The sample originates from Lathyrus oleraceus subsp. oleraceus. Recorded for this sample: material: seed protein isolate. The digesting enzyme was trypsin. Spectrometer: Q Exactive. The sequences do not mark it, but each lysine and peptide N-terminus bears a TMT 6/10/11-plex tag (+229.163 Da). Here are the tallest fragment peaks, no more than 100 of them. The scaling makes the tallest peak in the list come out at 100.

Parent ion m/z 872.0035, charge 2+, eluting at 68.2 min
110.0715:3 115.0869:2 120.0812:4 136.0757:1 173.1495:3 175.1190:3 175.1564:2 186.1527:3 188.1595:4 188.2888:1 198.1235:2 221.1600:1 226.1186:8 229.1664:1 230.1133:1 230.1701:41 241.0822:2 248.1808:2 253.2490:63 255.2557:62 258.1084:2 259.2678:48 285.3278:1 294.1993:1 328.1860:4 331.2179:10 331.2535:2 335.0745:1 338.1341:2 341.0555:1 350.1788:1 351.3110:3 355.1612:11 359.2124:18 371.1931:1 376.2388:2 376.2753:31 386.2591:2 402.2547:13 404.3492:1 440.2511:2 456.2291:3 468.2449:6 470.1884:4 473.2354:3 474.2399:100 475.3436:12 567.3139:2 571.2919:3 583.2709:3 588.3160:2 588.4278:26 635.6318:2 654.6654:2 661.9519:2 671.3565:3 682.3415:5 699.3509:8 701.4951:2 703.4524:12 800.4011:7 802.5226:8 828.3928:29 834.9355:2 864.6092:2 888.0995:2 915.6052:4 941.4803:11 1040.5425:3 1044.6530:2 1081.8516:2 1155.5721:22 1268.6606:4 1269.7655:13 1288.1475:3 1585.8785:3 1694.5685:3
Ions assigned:
376.2753  y1
475.3436  y2
588.4278  y3
703.4524  y4
802.5226  y5
915.6052  y6
1044.6530  y7
1269.7655  y9
359.2124  b1
474.2399  b2
571.2919  b3
699.3509  b4
828.3928  b5
941.4803  b6
1040.5425  b7
1155.5721  b8
1268.6606  b9
456.2291  b2-H2O
331.2179  a1
671.3565  a4
800.4011  a5
198.1235  internal PQ-CO
226.1186  internal PQ
230.1133  internal QE-CO
258.1084  internal QE
328.1860  internal IVD
355.1612  internal PQE
371.1931  internal QEI
468.2449  internal PQEI
470.1884  internal DPQE
567.3139  internal PQEIV
682.3415  internal PQEIVD
230.1701  tag ion
Plausible peptides:
1. EDPQEIVDLVK (99%)
Formula: C72[13C]8H133N15[15N]2O25
Calculated mass: 1741.9868 Da
Share of listed intensity explained: 61%
Measured neutral mass: 1741.992 Da
Residues whose order the peaks leave open: none